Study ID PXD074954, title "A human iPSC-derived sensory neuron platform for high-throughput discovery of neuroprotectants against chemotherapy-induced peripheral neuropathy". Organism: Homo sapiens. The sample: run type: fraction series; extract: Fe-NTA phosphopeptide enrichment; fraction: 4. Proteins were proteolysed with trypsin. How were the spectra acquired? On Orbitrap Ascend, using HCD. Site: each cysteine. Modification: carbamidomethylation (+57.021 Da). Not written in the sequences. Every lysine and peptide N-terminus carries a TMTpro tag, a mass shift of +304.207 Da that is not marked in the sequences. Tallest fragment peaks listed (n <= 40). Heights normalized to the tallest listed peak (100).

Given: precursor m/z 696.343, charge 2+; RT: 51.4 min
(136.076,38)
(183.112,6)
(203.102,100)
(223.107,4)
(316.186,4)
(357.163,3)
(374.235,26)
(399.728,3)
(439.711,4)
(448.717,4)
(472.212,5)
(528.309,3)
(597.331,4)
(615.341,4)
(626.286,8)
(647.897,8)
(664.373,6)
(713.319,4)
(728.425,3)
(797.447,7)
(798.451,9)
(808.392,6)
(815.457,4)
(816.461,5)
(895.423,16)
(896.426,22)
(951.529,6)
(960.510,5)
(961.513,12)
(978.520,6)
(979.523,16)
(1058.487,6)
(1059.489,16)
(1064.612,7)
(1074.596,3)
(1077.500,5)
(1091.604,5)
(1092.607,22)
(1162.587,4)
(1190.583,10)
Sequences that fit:
  S(ph)PGSISYLPS - firm
Modified residues: phosphorylation on S1
Elemental formula: C53[13C]7H96N11[15N]2O22P
Calculated monoisotopic mass: 1390.6706 Da
Explained intensity: 50%
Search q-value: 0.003
From protein: Nuclear receptor corepressor 1 (NCOR1, O75376)
Organism: Homo sapiens
Neutral mass: 1390.671 Da
Termini: one end was not made by the enzyme
Order not shown by the fragments: P2-G3, I5-Y7, P9-S10
Fragment ions:
203.10 → y2
136.08 → Y immonium
895.42 → b6-18
626.29 → b3
808.39 → b5-18
978.52 → b7-98
1058.49 → b7-18
472.21 → b1
1091.60 → b8-98
615.34 → b4-98
316.19 → y3
815.46 → b6-98
713.32 → b4
728.43 → b5-98
528.31 → b3-98